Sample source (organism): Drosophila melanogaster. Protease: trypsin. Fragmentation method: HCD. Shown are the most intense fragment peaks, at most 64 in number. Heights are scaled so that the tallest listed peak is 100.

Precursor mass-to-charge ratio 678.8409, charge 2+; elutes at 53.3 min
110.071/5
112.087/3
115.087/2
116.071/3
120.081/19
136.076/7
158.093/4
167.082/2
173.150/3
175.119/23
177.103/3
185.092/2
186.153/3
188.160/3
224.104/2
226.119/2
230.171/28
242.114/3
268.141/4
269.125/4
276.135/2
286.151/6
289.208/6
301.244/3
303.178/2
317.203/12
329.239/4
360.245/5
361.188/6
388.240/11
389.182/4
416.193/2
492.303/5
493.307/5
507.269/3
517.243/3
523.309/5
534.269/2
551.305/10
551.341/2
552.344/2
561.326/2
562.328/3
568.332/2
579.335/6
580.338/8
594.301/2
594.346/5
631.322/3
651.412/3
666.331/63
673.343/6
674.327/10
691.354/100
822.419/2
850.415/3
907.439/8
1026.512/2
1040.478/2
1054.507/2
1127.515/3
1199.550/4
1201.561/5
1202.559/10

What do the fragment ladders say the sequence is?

Since the precursor at m/z 678.8409 has charge 2+, its neutral mass is 1355.667 Da.

Start at 19.018 (water plus a proton) and follow the y series from the C-terminus:
y1 175.119: +156.101 = R
y2 303.178: +128.059 = Q
y4 507.269: +204.091 = perhaps F + G (order unknown)
y5 594.301: +87.032 = S
y6 691.354: +97.053 = P
y ion 1040.478: +349.124 = perhaps W + Y (order unknown)
MH+ exceeds the last y ion by 316.20, corresponding to S with the terminal +229.16

b series, N-terminal end first, starting from the mass of a proton (1.007):
b1 317.203: +316.196 = S with the terminal +229.16
b2 388.240: +71.037 = A
b3 551.305: +163.065 = Y
b4 666.331: +115.026 = D
b6 850.415: +184.084 = perhaps P + S (order unknown)
b7 907.439: +57.024 = G
b8 1054.507: +147.068 = F
MH+ less water exceeds the last b ion by 284.16, corresponding to perhaps Q + R (order unknown)

Matched to (tmt)-SAYDPSGFQR, 1355.667 Da calc.

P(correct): 99%
Ion assignments: 112.087 [immonium R-NH3] | 120.081 [immonium F] | 136.076 [immonium Y] | 158.093 [y1-NH3] | 167.082 [internal PS-H2O] | 175.119 [y1] | 185.092 [internal PS] | 224.104 [internal PSG-H2O] | 230.171 [cleaved tag] | 242.114 [internal PSG] | 276.135 [internal FQ] | 286.151 [y2-NH3] | 289.208 [a1] | 303.178 [y2] | 317.203 [b1] | 360.245 [a2] | 388.240 [b2] | 389.182 [internal PSGF] | 507.269 [y4] | 517.243 [internal PSGFQ] | 523.309 [a3] | 551.305 [b3] | 594.301 [y5] | 666.331 [b4] | 673.343 [y6-H2O] | 674.327 [y6-NH3] | 691.354 [y6] | 822.419 [a6] | 850.415 [b6] | 907.439 [b7] | 1026.512 [a8] | 1040.478 [y9] | 1054.507 [b8]